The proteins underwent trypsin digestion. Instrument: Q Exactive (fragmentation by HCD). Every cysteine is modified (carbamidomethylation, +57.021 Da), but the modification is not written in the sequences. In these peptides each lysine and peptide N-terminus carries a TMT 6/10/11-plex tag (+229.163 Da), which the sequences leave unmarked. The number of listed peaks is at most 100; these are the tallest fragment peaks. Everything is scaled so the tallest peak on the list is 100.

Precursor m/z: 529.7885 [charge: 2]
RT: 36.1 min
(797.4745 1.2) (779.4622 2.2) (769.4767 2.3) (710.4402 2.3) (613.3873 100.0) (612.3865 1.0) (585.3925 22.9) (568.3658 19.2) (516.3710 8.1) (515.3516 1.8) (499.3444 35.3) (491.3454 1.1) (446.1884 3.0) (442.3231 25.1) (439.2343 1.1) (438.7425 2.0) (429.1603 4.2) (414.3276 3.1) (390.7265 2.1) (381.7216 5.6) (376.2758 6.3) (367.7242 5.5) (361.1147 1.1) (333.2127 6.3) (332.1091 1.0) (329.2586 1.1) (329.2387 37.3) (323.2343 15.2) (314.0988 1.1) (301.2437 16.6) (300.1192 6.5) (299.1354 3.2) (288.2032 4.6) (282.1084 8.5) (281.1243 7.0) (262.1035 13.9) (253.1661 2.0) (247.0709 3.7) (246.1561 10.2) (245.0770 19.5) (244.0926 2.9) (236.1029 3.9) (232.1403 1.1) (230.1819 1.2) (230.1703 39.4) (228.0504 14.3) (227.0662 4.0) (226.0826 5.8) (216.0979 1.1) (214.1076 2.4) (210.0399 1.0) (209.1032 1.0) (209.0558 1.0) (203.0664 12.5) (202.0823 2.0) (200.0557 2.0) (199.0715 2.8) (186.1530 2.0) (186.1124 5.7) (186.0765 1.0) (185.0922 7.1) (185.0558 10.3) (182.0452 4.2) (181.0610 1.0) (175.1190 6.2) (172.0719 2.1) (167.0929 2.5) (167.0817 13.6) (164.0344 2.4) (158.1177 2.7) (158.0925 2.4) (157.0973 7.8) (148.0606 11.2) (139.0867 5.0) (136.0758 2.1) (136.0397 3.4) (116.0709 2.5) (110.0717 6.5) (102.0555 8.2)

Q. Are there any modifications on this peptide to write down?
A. The answer is no.

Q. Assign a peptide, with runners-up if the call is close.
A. VLGNPSNE
Probability: 0.99

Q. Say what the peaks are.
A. y1 (148.06), y2 (262.10), y4 (446.19), b1 (329.24), b2 (442.32), b3 (499.34), b4 (613.39), b5 (710.44), b6 (797.47), y2-H2O (244.09), y2-NH3 (245.08), y3-NH3 (332.11), y4-NH3 (429.16), b6-H2O (779.46), a1 (301.24), a2 (414.33), a4 (585.39), a6 (769.48), int. PS-CO (157.10), int. PS-H2O (167.08), int. GN (172.07), int. PS (185.09), int. SN (202.08), int. NPS-H2O (281.12), int. NPS (299.14), immonium E (102.06), cleaved tag (230.17)

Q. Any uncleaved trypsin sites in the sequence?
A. Missed sites: 0.

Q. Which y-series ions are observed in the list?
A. y1, y2 and y4.